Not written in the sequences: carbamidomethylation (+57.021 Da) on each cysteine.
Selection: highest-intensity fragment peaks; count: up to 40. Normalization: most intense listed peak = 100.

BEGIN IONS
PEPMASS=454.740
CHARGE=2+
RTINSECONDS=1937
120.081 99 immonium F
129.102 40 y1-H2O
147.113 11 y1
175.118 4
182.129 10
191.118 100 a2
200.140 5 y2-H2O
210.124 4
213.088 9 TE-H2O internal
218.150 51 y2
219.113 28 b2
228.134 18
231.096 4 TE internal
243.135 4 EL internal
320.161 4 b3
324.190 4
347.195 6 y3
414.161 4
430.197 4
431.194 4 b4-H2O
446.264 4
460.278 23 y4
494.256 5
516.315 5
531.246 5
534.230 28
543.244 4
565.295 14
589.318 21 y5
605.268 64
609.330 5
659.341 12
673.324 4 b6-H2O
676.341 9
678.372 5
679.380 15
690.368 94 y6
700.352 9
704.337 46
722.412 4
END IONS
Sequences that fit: {"AFTELQ(+0.98)AK": "high"}
Modifications: deamidation on Q6 | Formula: C41H65N9O14 | Theoretical neutral mass: 907.4651 Da | Cleavages seen: 6 of 7 | From protein: Prefoldin subunit 1 (PFDN1, O60925) | Position in protein: 12-19 | Residues whose order the peaks leave open: A1-F2

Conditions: Material from Homo sapiens was analysed. The sample was digested using trypsin. Peptide fragmentation: HCD.